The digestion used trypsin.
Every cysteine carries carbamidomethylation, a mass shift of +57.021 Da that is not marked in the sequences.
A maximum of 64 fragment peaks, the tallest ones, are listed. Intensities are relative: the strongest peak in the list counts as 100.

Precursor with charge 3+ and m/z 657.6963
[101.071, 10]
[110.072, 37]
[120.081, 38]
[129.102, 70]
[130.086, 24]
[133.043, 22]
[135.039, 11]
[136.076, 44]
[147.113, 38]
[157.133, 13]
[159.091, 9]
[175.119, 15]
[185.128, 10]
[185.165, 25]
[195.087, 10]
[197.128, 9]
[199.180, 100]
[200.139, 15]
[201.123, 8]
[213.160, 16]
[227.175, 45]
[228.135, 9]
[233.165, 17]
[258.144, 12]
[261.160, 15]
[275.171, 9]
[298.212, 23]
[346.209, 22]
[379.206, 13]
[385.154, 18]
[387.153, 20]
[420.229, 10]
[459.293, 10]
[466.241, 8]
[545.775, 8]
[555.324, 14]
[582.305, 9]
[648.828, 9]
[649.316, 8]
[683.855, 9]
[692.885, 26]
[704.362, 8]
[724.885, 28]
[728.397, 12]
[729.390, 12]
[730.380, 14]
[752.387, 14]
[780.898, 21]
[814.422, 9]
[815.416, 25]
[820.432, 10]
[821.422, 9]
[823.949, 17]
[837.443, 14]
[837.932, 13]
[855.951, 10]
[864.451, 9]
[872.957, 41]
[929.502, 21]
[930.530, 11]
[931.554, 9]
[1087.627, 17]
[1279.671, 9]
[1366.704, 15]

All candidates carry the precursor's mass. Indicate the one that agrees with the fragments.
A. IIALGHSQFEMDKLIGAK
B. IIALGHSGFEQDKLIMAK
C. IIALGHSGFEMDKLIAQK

Selected: C, IIALGHSGFEMDKLIAQK.

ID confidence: confident, 99%
Peaks accounted for: 101.071 = Q immonium, 110.072 = H immonium, 120.081 = F immonium, 129.102 = y1-H2O, 130.086 = y1-NH3, 147.113 = y1, 157.133 = IA-CO internal, 185.128 = IA internal, 195.087 = GH internal, 199.180 = a2, 227.175 = b2, 258.144 = y2-NH3, 275.171 = y2, 298.212 = b3, 346.209 = y3, 379.206 = ALGH internal, 459.293 = y4, 582.305 = y16^3+, 683.855 = y12^2+, 752.387 = y13^2+, 780.898 = y14^2+, 837.443 = y15^2+, 864.451 = y16-NH3^2+, 872.957 = y16^2+, 929.502 = y17^2+, 1279.671 = y11, 1366.704 = y12